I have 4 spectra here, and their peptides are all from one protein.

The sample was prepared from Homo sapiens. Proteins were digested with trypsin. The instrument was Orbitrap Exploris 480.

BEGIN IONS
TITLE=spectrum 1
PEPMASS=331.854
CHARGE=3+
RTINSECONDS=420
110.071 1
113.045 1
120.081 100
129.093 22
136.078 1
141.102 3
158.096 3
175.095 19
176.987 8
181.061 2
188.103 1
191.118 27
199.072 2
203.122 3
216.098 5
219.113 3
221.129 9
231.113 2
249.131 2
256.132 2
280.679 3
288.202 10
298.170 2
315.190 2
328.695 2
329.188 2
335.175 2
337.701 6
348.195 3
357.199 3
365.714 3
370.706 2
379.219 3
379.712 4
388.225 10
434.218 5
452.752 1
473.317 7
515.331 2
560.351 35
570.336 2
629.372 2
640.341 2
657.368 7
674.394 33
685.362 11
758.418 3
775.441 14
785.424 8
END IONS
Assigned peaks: 288.20: y(2) | 473.32: y(3) | 560.35: y(4) | 280.68: y(4)++ | 674.39: y(5) | 337.70: y(5)++ | 775.44: y(6) | 388.23: y(6)++ | 219.11: b(2) | 657.37: y(5)-NH3 | 328.70: y(5)-H2O++ | 329.19: y(5)-NH3++ | 758.42: y(6)-NH3 | 379.22: y(6)-H2O++ | 379.71: y(6)-NH3++ | 452.75: y(7)-H2O++ | 191.12: a(2) | 188.10: internal-TN-CO | 216.10: internal-TN | 120.08: Imm-F
Call: AFTNSK(cam)IR
Reliability: very likely

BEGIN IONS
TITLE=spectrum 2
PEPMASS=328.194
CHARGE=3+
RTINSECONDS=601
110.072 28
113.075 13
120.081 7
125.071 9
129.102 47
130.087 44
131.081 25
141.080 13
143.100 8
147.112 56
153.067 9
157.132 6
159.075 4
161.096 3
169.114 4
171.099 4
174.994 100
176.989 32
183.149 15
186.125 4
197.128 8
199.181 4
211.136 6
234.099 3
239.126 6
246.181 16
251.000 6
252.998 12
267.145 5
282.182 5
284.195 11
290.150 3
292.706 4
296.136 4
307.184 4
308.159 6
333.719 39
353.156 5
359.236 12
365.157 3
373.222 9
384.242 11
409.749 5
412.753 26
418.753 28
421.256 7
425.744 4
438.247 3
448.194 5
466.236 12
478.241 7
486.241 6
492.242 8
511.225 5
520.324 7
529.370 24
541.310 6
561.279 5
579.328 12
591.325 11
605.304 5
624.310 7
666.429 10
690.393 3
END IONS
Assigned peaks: 147.11: y(1) | 246.18: y(2) | 529.37: y(5) | 666.43: y(6) | 333.72: y(6)++ | 384.24: y(7)++ | 412.75: y(8)++ | 159.08: b(1) | 511.23: b(5) | 624.31: b(6) | 129.10: y(1)-H2O | 130.09: y(1)-NH3 | 131.08: a(1) | 284.20: internal-GLL | 296.14: internal-GTH | 353.16: internal-GTHG | 421.26: internal-HGLL | 110.07: Imm-H
Call: (cam)-TGTHGLLVK
Reliability: very likely

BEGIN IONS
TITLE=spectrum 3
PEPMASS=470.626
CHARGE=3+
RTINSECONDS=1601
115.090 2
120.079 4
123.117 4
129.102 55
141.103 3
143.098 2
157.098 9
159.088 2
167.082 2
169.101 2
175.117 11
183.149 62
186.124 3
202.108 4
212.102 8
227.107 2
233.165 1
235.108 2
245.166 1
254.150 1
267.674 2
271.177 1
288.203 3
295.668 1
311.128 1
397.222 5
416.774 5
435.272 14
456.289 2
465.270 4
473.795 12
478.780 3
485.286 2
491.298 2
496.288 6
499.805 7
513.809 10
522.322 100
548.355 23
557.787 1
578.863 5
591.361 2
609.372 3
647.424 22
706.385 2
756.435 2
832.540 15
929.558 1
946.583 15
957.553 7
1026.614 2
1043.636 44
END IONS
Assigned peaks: 175.12: y(1) | 288.20: y(2) | 435.27: y(3) | 548.36: y(4) | 647.42: y(5) | 832.54: y(6) | 416.77: y(6)++ | 946.58: y(7) | 473.80: y(7)++ | 1043.64: y(8) | 522.32: y(8)++ | 578.86: y(9)++ | 157.10: b(2) | 254.15: b(3) | 271.18: y(2)-NH3 | 929.56: y(7)-NH3 | 1026.61: y(8)-NH3 | 513.81: y(8)-NH3++ | 609.37: b(11)-H2O++ | 129.10: a(2) | 212.10: internal-PN | 397.22: internal-PNK(cam) | 496.29: internal-PNK(cam)V | 756.44: internal-PNK(cam)VIF | 120.08: Imm-F
Call: GVPIPNK(cam)VIFIR
Reliability: very likely

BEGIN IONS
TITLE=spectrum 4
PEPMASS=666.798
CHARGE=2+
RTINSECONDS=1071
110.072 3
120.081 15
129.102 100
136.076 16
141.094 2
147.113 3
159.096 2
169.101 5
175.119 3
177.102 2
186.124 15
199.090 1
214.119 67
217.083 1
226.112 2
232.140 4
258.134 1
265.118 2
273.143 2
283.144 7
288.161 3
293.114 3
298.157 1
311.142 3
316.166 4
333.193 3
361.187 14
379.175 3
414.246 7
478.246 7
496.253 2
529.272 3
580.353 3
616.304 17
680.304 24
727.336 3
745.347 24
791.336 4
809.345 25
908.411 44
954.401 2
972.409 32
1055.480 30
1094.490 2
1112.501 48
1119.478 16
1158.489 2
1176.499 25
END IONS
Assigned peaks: 175.12: y(1) | 232.14: y(2) | 379.18: y(3) | 478.25: y(4) | 680.30: y(6) | 809.35: y(7) | 972.41: y(8) | 1119.48: y(9) | 1176.50: y(10) | 214.12: b(2) | 361.19: b(3) | 414.25: y(4)-CH4SO | 529.27: y(5)-CH4SO | 616.30: y(6)-CH4SO | 745.35: y(7)-CH4SO | 791.34: y(7)-H2O | 908.41: y(8)-CH4SO | 954.40: y(8)-H2O | 1055.48: y(9)-CH4SO | 1112.50: y(10)-CH4SO | 129.10: a(1) | 186.12: a(2) | 333.19: a(3) | 217.08: internal-ES | 265.12: internal-YE-CO | 293.11: internal-YE | 120.08: Imm-F | 136.08: Imm-Y
Call: (cam)-VGFYESDVM(ox)GR
Reliability: very likely

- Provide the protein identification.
  Alpha-2-macroglobulin (A2M, P01023).

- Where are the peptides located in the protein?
  GVPIPNKVIFIR (376-387), TGTHGLLVK (508-516), AFTNSKIR (677-684), VGFYESDVMGR (705-715).

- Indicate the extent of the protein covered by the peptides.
  40 of the 1474 residues, or 3%.